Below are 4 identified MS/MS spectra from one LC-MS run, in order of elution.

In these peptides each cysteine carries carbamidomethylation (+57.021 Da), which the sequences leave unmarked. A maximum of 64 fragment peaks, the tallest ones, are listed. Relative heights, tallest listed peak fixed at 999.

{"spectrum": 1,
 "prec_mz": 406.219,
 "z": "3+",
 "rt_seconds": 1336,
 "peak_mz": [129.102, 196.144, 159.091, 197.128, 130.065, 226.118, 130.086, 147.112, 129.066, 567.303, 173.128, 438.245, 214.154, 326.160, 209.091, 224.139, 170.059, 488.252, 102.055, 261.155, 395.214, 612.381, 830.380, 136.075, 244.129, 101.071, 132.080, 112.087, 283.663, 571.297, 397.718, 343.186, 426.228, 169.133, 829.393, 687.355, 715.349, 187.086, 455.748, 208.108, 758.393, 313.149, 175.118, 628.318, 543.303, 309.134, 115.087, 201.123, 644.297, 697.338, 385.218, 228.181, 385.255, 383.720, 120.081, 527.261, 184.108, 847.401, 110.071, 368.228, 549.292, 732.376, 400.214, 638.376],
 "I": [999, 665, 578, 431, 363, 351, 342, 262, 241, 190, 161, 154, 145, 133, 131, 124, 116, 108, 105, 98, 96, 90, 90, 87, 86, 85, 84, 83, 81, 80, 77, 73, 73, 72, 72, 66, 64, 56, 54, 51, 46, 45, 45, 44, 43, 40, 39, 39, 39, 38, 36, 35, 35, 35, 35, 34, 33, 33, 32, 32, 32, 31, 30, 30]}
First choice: QIWRVEGSNK (probable, 90%)
Intensity explained: 46%
Protein: Gelsolin (GSN, Q28372)
Order not fixed by the main ion series: Q1-I2, R4-S8
Peak identities:
147.112 y1
261.155 y2
395.214 y7(2+)
488.252 y8(2+)
129.102 y1-H2O
130.086 y1-NH3
244.129 y2-NH3
224.139 b2-H2O
567.303 b4-NH3
283.663 b4-H2O(2+)
397.718 b6-H2O(2+)
426.228 b7-H2O(2+)
527.261 b9-NH3(2+)
101.071 a1
214.154 a2
400.214 parent-H2O(3+)
385.218 int(RVE)
571.297 int(WRVE)
102.055 Imm-E
112.087 Imm-R-NH3
159.091 Imm-W

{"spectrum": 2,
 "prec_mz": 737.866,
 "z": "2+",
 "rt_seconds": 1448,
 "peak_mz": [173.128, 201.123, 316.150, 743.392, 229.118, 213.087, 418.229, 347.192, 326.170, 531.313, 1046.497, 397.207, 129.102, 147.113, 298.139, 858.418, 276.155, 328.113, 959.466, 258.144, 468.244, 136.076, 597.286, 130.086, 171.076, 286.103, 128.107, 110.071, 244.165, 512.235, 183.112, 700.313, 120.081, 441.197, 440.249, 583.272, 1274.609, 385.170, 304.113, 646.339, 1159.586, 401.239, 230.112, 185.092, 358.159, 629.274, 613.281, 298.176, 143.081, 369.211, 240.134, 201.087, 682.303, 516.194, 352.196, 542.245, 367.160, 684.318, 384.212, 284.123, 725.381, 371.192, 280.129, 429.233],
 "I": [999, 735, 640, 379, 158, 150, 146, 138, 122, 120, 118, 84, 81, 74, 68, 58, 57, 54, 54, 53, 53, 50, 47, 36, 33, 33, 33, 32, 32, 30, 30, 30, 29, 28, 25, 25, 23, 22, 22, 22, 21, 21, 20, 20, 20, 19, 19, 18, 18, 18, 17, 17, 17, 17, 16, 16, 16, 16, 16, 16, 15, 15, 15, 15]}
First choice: SLDLSTDPDLAAEK (secure, 99%)
Intensity explained: 88%
Protein: Angiotensinogen (AGT, F6W4R2)
Order not fixed by the main ion series: S1-L2
Peak identities:
147.113 y1
276.155 y2
347.192 y3
418.229 y4
531.313 y5
646.339 y6
743.392 y7
858.418 y8
959.466 y9
1046.497 y10
1159.586 y11
1274.609 y12
201.123 b2
316.150 b3
429.233 b4
129.102 y1-H2O
130.086 y1-NH3
258.144 y2-H2O
725.381 y7-H2O
183.112 b2-H2O
298.139 b3-H2O
173.128 a2
401.239 a4
143.081 int(AA)
185.092 int(DP-CO)
201.087 int(AE)
213.087 int(DP)
229.118 int(LD)
286.103 int(STD-H2O)
304.113 int(STD)
326.170 int(PDL)
328.113 int(DPD)
371.192 int(DLAA)
397.207 int(PDLA)
441.197 int(DPDL)
468.244 int(PDLAA)
597.286 int(PDLAAE)

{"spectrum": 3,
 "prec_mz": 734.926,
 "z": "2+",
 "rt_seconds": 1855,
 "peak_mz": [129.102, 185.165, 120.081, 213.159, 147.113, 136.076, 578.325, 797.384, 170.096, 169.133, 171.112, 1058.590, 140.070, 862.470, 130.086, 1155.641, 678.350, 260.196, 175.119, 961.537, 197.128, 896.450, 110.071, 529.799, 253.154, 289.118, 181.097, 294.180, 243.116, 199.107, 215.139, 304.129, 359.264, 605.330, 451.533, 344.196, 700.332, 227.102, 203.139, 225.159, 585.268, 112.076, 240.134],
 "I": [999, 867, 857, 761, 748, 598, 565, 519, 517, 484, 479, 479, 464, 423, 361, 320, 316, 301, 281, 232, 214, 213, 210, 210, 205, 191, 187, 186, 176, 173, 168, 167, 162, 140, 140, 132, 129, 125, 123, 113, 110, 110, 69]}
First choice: VLTPPVGTVMDVLK (secure, 99%)
Intensity explained: 47%
Protein: Transforming growth factor-beta-induced protein ig-h3 (TGFBI, F6UMQ4)
Order not fixed by the main ion series: V1-L2, G7-V9, M10-D11
Peak identities:
147.113 y1
260.196 y2
359.264 y3
605.330 y5
862.470 y8
961.537 y9
1058.590 y10
529.799 y10(2+)
1155.641 y11
578.325 y11(2+)
213.159 b2
129.102 y1-H2O
130.086 y1-NH3
185.165 a2
294.180 int(PPV)

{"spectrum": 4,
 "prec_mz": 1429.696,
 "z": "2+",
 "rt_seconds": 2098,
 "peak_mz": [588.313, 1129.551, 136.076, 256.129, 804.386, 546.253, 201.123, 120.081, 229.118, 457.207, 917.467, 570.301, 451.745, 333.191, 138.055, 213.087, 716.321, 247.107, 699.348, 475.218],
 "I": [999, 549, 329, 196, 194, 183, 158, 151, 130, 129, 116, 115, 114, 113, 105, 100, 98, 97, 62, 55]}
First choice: EVYTATSIFQDDFVIPDISEPGTWK (probable, 90%)
Intensity explained: 86%
Protein: C4a anaphylatoxin (LOC100059239, A0A9L0R7H5)
Order not fixed by the main ion series: E1-V2, Y3-I15, P16-D17, S19-E20, P21-T23, W24-K25
Peak identities:
333.191 y2
588.313 y5
804.386 y7
917.467 y8
1129.551 y10
229.118 b2
570.301 y5-H2O
699.348 y6-H2O
475.218 b4-H2O
546.253 b5-H2O
201.123 a2
213.087 int(PD)
256.129 int(PGT)
120.081 Imm-F
136.076 Imm-Y

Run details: The sample under study is from Equus caballus. Sample details: material: synovial fluid; extract: ProteoMiner depleted. Proteins were digested with trypsin. What were the spectra measured on? Q Exactive.